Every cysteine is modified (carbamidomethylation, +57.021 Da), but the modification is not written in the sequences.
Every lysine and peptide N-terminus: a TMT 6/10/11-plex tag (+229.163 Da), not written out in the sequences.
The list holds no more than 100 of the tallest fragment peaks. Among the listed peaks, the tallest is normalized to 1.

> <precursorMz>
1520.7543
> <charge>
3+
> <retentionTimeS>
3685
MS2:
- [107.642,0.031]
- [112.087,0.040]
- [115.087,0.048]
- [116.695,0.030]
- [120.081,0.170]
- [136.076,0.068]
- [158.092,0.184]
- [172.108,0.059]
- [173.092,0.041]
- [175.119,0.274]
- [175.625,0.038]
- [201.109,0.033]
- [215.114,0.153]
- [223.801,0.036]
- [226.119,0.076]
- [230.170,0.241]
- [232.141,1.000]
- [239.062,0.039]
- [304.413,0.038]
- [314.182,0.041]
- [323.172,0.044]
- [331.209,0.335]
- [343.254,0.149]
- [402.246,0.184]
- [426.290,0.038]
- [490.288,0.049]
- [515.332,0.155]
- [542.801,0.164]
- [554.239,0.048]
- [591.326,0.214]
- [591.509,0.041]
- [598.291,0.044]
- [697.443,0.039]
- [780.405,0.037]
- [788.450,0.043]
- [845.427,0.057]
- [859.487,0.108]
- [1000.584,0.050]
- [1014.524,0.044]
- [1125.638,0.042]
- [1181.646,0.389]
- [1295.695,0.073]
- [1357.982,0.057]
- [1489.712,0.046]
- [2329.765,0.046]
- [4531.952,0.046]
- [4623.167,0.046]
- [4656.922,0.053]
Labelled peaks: y1 +R = 175.119; y2 +G = 232.141; y3 +V = 331.209; y4 +A = 402.246; y5 +L = 515.332; y7 +CI = 788.450; y8 +A = 859.487; y10(2+) +PQ = 542.801; y11 +P = 1181.646; y11(2+) = 591.326; y12 +N = 1295.695; b1 +L = 343.254; b2 +M(+15.99) = 490.288; b5 +PEE = 845.427; y1-NH3 = 158.092; y2-NH3 = 215.114; y3-NH3 = 314.182; b2-CH4SO = 426.290; internal PQ = 226.119; internal PPQ = 323.172; internal PPQAC = 554.239; imm(R-NH3) = 112.087; imm(F) = 120.081; imm(Y) = 136.076; whole tag = 230.170
Leading candidate: LM(+15.99)PEEYQGGSFSISNLGM(+15.99)FGIDEFAAVINPPQACILAVGR [90%]
Chemical formula: C200[13C]4H316N49[15N]O62S3
Matched intensity: 81%
Bond coverage: 13 of 39

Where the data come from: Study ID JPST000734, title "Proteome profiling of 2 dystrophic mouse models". Sample origin: Mus musculus. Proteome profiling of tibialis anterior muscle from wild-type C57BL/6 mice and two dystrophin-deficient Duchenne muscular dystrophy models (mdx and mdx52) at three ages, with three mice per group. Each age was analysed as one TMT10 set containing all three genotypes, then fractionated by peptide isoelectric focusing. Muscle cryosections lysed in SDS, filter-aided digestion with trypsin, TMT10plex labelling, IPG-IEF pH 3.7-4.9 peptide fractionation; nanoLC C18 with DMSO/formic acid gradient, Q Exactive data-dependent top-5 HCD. Conditions of this sample: strain: C57BL/6 background; material: tibialis anterior muscle; health: mixed: healthy and Duchenne muscular dystrophy models; multiplexed genotypes: wild type, mdx, mdx52 (3 mice each); fraction: IEF fraction 17. The peptides result from digestion with trypsin. Measured on Q Exactive (HCD).